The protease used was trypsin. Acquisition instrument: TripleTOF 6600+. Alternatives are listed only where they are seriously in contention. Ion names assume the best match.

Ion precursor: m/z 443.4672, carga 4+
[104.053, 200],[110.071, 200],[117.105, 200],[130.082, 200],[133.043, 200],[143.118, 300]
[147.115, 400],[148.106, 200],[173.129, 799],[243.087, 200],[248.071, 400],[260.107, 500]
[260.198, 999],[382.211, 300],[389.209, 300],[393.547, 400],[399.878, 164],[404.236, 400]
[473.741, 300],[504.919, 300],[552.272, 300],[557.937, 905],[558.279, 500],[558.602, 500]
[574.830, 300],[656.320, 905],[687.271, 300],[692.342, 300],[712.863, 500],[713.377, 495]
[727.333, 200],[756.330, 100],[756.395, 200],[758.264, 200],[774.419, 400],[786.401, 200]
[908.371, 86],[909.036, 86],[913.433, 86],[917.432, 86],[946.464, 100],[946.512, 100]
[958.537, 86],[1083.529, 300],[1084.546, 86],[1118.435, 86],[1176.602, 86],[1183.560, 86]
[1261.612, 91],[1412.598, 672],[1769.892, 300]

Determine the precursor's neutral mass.
1769.840 Da, calculated as (m/z − 1.00728) × 4.

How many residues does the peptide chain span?
Number of residues: 15.

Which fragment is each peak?
147.115 y1 +K, 260.198 y2 +L, 774.419 y6, 946.464 y8 +GD, 473.741 y8^2+, 1083.529 y9 +H, 656.320 y11^2+ +DL, 712.863 y12^2+ +I, 557.937 y14^3+ +C[Carbamidomethyl]S, 260.107 b2 +VC[Carbamidomethyl], 756.330 b13^2+, 756.395 y6-H2O, 110.071 imm H, 133.043 imm C(cam)

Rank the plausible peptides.
VC[Carbamidomethyl]SIDLHGDHTFELK
ID confidence: 99%

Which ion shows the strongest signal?
The ion observed at m/z 260.198 is y2. It represents the last 2 residues (LK), charge 1+.

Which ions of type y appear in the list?
y1, y2, y6, y8, y9, y11, y12 and y14.

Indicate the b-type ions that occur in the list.
b2 and b13.